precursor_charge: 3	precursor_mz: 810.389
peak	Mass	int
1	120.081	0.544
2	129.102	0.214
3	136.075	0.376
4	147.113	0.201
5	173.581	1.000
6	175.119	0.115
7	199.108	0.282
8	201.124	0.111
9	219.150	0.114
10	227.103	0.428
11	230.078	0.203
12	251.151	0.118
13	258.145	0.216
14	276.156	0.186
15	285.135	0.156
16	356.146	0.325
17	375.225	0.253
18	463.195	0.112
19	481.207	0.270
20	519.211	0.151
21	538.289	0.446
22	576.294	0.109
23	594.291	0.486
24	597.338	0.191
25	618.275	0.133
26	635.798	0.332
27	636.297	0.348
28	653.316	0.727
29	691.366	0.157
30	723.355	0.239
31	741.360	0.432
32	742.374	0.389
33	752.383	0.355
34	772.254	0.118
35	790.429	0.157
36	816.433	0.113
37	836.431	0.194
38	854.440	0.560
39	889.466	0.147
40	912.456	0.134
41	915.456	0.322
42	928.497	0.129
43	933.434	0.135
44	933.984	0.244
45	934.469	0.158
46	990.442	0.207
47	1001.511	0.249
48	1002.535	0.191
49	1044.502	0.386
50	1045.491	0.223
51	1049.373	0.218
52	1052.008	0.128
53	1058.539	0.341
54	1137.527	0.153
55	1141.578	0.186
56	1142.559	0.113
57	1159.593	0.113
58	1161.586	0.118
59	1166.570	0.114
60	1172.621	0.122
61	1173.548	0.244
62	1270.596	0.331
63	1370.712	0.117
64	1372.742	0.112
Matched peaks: 120.081 = immonium F | 129.102 = y1-H2O+ | 136.075 = immonium Y | 147.113 = y1+ | 199.108 = TP internal | 227.103 = PE internal | 251.151 = HL internal | 258.145 = y2-H2O+ | 276.156 = y2+ | 356.146 = PEE internal | 375.225 = y3+ | 463.195 = b4-H2O+ | 481.207 = b4+ | 519.211 = PEEY internal | 538.289 = y4+ | 594.291 = b5+ | 618.275 = PEEYV internal | 635.798 = y10++ | 636.297 = y5-NH3+ | 653.316 = y5+ | 723.355 = b6-H2O+ | 741.360 = b6+ | 752.383 = y6+ | 836.431 = b7-H2O+ | 854.440 = b7+ | 915.456 = y7+ | 1001.511 = b8+ | 1044.502 = y8+ | 1058.539 = b9+ | 1141.578 = b10-H2O+ | 1159.593 = b10+ | 1173.548 = y9+ | 1270.596 = y10+
Sequence: EDVHLFLFGTPEEYVN[Deamidated]YVEK (0.99)
Mods: deamidation on N16; Molecular formula: C114H161N23O36; Matched intensity: 64%; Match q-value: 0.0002; Species: Mus musculus

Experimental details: Species sampled: Mus musculus. The sample: material: lacrimal gland; strain: BALB/c; health: healthy control; time: 38 weeks of age; extract: urea lysate, S-Trap tryptic digest. Proteolysis was carried out with trypsin. Acquired on Orbitrap Fusion ETD with HCD.